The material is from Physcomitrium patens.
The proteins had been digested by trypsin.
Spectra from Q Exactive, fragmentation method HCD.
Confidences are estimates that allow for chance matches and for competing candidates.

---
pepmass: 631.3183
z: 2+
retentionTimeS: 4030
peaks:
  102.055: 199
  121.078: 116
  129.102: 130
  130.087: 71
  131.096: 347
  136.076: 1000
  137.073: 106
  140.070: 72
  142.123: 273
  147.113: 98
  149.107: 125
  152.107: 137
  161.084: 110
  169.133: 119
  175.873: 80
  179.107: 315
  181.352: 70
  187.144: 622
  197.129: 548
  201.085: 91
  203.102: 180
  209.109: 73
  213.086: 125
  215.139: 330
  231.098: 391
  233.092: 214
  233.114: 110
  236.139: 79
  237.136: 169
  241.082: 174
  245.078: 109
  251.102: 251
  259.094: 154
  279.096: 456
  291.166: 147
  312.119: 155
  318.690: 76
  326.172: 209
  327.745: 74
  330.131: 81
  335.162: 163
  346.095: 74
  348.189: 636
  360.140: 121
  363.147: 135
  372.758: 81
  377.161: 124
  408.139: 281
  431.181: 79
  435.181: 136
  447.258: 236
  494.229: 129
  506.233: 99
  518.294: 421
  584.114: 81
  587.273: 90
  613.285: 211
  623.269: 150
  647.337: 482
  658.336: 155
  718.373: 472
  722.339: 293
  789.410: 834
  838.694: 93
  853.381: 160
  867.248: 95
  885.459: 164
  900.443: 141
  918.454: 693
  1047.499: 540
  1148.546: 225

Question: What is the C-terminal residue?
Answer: Lysine, written K.

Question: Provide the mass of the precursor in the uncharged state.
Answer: Take the m/z, subtract 1.00728, multiply what remains by 2, and you get 1260.622 Da.

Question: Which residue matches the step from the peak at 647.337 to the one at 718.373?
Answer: They sit 71.036 apart, and that matches alanine (A) (residue mass 71.037).

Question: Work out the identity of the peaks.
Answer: 147.113 y1, 291.166 y3, 348.189 y4, 447.258 y5, 518.294 y6, 647.337 y7, 718.373 y8, 789.410 y9, 918.454 y10, 1047.499 y11, 1148.546 y12, 215.139 b2, 129.102 y1-H2O, 130.087 y1-NH3, 900.443 y10-H2O, 197.129 b2-H2O, 326.172 b3-H2O, 187.144 a2, 201.085 internal EA, 203.102 internal TE-CO, 213.086 internal TE-H2O, 231.098 internal TE, 241.082 internal EE-H2O, 259.094 internal EE, 312.119 internal EEA-H2O, 330.131 internal EEA, 360.140 internal TEE, 431.181 internal TEEA, 102.055 E immonium

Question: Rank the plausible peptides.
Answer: LTEEAAEAVGGSK, 0.99